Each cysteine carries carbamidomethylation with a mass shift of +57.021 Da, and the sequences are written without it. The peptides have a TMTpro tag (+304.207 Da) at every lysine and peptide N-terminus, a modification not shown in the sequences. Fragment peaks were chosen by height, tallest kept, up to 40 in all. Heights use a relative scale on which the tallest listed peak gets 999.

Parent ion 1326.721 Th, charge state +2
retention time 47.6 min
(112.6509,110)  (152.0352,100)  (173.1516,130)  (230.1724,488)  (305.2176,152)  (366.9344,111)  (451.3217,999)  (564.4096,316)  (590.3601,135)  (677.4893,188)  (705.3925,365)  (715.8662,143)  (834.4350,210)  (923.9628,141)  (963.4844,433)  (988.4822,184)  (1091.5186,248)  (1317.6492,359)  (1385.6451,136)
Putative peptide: ERDEEQPELSTVEELIK (99%)
Mods: only the fixed ones
Theoretical neutral mass: 2651.4151 Da
Explained intensity: 78%
Bond coverage: 11 of 16
Order not shown by the fragments: E1-R2, P7-E8, S10-E13
Explained peaks: {"y1": 451.32, "b5": 963.48, "b3": 705.39, "b8": 1317.65, "y2": 564.41, "b6": 1091.52, "b4": 834.44, "y3": 677.49, "b14++": 988.48, "intact tag": 305.22, "b9++": 715.87, "b13++": 923.96, "b2": 590.36}

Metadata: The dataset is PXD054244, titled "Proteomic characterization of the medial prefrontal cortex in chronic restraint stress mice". Sample species: Mus musculus. Digested with trypsin. The instrument was Orbitrap Fusion Lumos.